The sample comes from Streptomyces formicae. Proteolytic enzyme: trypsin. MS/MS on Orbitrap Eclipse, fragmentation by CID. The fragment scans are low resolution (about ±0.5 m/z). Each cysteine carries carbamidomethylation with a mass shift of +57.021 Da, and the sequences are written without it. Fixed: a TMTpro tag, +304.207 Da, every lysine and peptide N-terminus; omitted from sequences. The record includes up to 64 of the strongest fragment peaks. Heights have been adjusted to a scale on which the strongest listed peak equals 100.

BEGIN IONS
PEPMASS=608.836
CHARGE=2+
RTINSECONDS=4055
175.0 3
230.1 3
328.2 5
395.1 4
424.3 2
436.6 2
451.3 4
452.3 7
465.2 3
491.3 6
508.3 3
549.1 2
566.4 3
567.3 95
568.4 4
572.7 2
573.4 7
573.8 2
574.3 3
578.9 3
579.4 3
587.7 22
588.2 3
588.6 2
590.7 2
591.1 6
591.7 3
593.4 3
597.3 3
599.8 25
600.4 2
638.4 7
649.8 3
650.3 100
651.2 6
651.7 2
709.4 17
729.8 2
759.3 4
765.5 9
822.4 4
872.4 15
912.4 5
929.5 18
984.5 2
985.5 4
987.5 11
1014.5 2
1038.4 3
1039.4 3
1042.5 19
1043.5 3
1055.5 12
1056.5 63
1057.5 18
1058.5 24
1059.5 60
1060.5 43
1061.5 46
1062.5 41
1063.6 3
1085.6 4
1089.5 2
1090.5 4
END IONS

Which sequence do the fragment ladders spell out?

The precursor at m/z 608.836, charge 2+, has a neutral mass of 1215.657 Da.

y ladder, starting at 19.018 for water plus a proton, read from the C-terminus:
y1 175.0: +156.0 = R
y? 508.3: +333.3 = a gap that may be F + W, or M(+15.99) + W (this step gives no order)
y? 579.4: +71.1 = A
y? 650.3: +70.9 = A
y? 765.5: +115.2 = D
Between the last y ion and the whole peptide (MH+): 451.2 = F with the terminal +304.21

b ladder as read from the N-terminus, with a proton (1.007) as the base:
b1 452.3: +451.3 = F with the terminal +304.21
b2 567.3: +115.0 = D
b3 638.4: +71.1 = A
b4 709.4: +71.0 = A
b5 872.4: +163.0 = Y
b6 929.5: +57.1 = G
b7 1042.5: +113.0 = L/I
From the final b ion to the whole peptide (MH+ minus water): 156.2 = R

Record: peptide FDAAYGLR, matched; mass 1215.657 Da, calculated. The steps do not tell L from I, so the letters chosen there are not shown by the ladders.

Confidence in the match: 99%
Assigned peaks:
y1	175.0
y3-NH3	328.2
a1	424.3
b1	452.3
y4-NH3	491.3
y4	508.3
b2	567.3
b2 iso1	568.4
y5	579.4
prec-H2O++	599.8
b3	638.4
y6	650.3
y6 iso1	651.2
b4	709.4
y7	765.5
b5	872.4
b6	929.5
a7	1014.5
b7	1042.5
b7 iso1	1043.5